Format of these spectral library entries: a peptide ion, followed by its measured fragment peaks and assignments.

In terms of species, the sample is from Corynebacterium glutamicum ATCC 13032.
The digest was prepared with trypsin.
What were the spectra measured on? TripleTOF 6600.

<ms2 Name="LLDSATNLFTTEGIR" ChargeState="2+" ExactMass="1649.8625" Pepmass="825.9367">
<mz>110.073 120.080 129.099 155.094 158.094 175.122 183.129 185.087 197.122 199.180 201.124 208.089 214.129 216.128 217.102 227.153 229.124 233.168 240.126 242.134 246.170 256.095 257.141 270.129 273.134 284.135 286.145 288.151 310.115 317.176 343.186 345.219 350.175 357.134 370.209 392.200 399.252 426.218 452.149 462.206 469.270 473.259 482.256 521.261 522.258 523.141 526.250 528.369 531.263 533.278 538.325 561.310 566.250 588.315 602.340 605.288 609.263 616.321 618.312 654.343 676.353 681.380 692.330 715.360 733.387 753.328 774.410 778.394 779.388 805.420 823.436 833.444 834.417 847.429 907.409 936.523 943.451 945.455 961.502 1006.661 1033.568 1050.569 1051.553 1118.580 1133.574 1138.555 1151.613 1151.620 1204.646 1211.629 1222.641 1309.674 1311.200 1319.736 1329.702 1380.691 1425.721 1466.745 1534.765 1651.924</mz>
<I>0.44 0.55 0.46 0.24 0.22 0.66 0.30 0.39 0.29 0.63 0.24 0.27 0.28 0.28 0.23 0.41 0.27 0.55 0.22 0.22 0.22 0.34 0.24 0.23 0.29 0.27 0.27 0.23 0.22 0.22 0.24 0.28 0.22 0.39 0.22 0.22 0.39 0.22 0.22 0.27 0.22 0.22 0.22 0.17 0.20 0.22 0.29 0.16 0.22 0.17 0.16 0.42 0.18 0.16 0.16 0.23 0.22 0.18 0.17 0.35 0.39 0.16 0.16 0.16 0.24 0.16 0.18 0.17 0.27 0.22 1.00 0.29 0.11 0.18 0.18 0.34 0.16 0.16 0.16 0.16 0.22 0.41 0.29 0.17 0.16 0.18 0.16 0.79 0.16 0.18 0.17 0.50 0.10 0.18 0.10 0.22 0.22 0.11 0.11 0.34</I>
<annotation>"" "immonium F" "" "" "y1-17" "y1" "" "" "" "a2" "" "" "" "" "" "" "" "" "" "" "" "" "" "" "" "" "" "" "" "" "" "y3" "" "" "" "" "" "" "" "" "" "" "b5-18" "" "" "" "" "" "" "" "" "" "" "" "" "" "" "" "" "" "y6" "" "" "b7" "" "" "" "" "" "y7-18" "y7" "" "" "" "" "y8" "" "" "" "" "" "y9" "" "" "y10-18" "" "y10" "" "y11-18" "" "y11" "y12" "" "" "" "" "" "" "" ""</annotation>
</ms2>
P(correct): 99%

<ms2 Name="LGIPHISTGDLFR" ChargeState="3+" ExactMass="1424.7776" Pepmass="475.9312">
<mz>110.073 115.077 138.072 143.118 158.109 166.063 175.122 178.135 189.088 207.126 223.156 235.119 251.151 257.177 301.119 305.161 322.186 330.168 331.161 348.199 398.844 400.206 403.769 435.270 446.236 456.214 491.295 506.260 515.277 518.310 524.303 533.260 542.263 550.302 585.271 607.324 611.273 624.296 672.359 690.337 708.366 717.305 733.377 751.404 760.374 777.380 778.384 792.870 795.399 864.466 875.695 878.495 891.496 908.492 919.474 986.501 1045.544 1045.618 1046.505 1116.660 1142.571</mz>
<I>0.31 0.10 0.06 0.11 0.08 0.25 0.17 0.06 0.05 0.21 0.23 0.99 0.23 0.05 0.13 0.06 0.09 0.04 0.07 0.09 0.13 0.08 0.07 0.30 0.05 0.06 0.05 0.04 0.03 0.04 0.02 0.07 0.02 0.06 0.02 0.16 0.04 0.02 0.02 0.06 0.12 0.04 0.03 0.02 0.03 0.04 0.12 0.02 1.00 0.04 0.02 0.05 0.02 0.83 0.02 0.02 0.13 0.05 0.03 0.02 0.05</I>
<annotation>"immonium H" "" "" "a2" "" "" "y1" "" "int(ST)" "int(PH-28)" "int(HI-28)" "int(PH)" "int(HI)" "" "" "y2-17" "y2" "" "" "" "" "" "" "y3" "y8-17(2+)" "" "" "" "" "b5" "" "" "" "y4" "" "y5" "" "" "" "" "y6" "" "" "" "" "y7-18" "y7-17" "" "y7" "" "" "" "" "y8" "" "" "y9" "" "" "" ""</annotation>
</ms2>
P(correct): 99%

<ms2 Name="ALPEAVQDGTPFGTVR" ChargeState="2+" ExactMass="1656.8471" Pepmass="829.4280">
<mz>120.082 158.115 173.105 175.120 176.121 199.109 201.108 217.130 227.103 244.094 270.149 274.188 298.141 302.154 313.265 315.168 339.146 359.198 369.215 375.204 385.182 393.197 397.215 402.168 403.192 411.214 415.214 432.255 454.267 457.227 484.252 487.242 513.312 524.256 543.244 553.345 562.290 597.338 616.348 629.258 640.313 641.334 642.320 655.294 659.348 676.376 691.312 698.322 733.407 775.640 777.418 790.411 816.444 820.449 834.444 905.454 949.465 1016.492 1025.474 1033.504 1042.533 1059.527 1060.509 1077.527 1132.569 1158.585 1176.594 1204.648 1229.596 1247.638 1333.655 1342.658 1359.683 1376.695 1455.646 1473.732</mz>
<I>0.05 0.06 0.07 0.12 0.05 0.37 0.11 0.07 0.96 0.05 0.09 0.06 1.00 0.06 0.13 0.04 0.05 0.06 0.31 0.06 0.16 0.05 0.11 0.06 0.05 0.07 0.05 0.12 0.08 0.04 0.07 0.06 0.07 0.04 0.06 0.03 0.04 0.04 0.05 0.03 0.05 0.05 0.09 0.03 0.16 0.47 0.04 0.04 0.05 0.04 0.09 0.23 0.10 0.03 0.93 0.06 0.44 0.04 0.04 0.12 0.05 0.06 0.23 0.49 0.06 0.04 0.38 0.04 0.05 0.34 0.02 0.02 0.02 0.11 0.02 0.10</I>
<annotation>"immonium F" "" "" "y1" "" "" "" "" "int(PE)" "int(QD)" "" "y2" "int(PEA)" "" "" "" "" "" "" "" "" "" "" "" "" "" "" "y4" "" "" "" "" "" "" "" "" "y5-17" "" "" "" "" "" "" "" "y6-17" "y6" "" "" "" "" "y7" "" "y8-18" "" "y8" "" "y9" "" "" "" "" "y10-18" "y10-17" "y10" "" "y11-18" "y11" "" "" "y12" "" "" "" "y13" "" "y14"</annotation>
</ms2>
P(correct): 99%